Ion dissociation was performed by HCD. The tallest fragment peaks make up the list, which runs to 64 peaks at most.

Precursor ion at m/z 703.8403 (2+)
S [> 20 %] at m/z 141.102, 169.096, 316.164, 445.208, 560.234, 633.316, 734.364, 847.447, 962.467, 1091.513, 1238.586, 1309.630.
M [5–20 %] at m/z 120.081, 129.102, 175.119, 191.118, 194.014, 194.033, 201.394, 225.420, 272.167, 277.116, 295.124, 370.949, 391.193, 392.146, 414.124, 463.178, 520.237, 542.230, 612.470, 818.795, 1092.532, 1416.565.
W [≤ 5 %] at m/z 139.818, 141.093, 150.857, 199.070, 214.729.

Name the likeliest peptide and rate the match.
PAFEDITLESER, 99%

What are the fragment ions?
120.081	immonium F
141.102	a2
169.096	b2
175.119	y1
277.116	internal-FE
316.164	b3
391.193	y3
392.146	internal-FED
445.208	b4
463.178	internal-AFED
520.237	y4
542.230	b5-H2O
560.234	b5
633.316	y5
734.364	y6
847.447	y7
962.467	y8
1091.513	y9
1238.586	y10
1309.630	y11